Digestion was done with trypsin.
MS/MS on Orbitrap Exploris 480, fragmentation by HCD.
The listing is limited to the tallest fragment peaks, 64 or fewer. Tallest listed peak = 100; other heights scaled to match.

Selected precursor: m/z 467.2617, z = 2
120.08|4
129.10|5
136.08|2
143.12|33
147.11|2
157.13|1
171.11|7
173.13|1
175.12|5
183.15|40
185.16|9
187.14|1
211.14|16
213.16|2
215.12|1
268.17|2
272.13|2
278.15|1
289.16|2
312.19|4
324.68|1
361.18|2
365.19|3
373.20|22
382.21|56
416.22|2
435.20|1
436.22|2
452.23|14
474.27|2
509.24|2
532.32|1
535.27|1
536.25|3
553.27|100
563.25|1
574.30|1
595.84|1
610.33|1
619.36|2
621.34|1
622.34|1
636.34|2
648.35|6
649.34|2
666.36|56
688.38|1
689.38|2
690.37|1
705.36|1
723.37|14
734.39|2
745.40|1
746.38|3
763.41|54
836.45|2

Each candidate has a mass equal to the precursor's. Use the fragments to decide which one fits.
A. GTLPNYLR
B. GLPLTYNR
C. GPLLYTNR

Result: B, GLPLTYNR.

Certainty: 99%
Ion assignments:
ion	m/z
y1	175.12
y2	289.16
y3	452.23
y4	553.27
y5	666.36
y6	763.41
y6 2+	382.21
b2	171.11
b3	268.17
y2-NH3	272.13
y3-NH3	435.20
y4-H2O	535.27
y4-NH3	536.25
y5-H2O	648.35
y5-H2O 2+	324.68
y6-H2O	745.40
y6-NH3	746.38
y6-H2O 2+	373.20
a2	143.12
int. LP-CO	183.15
int. LP	211.14
int. PLT	312.19
imm. Y	136.08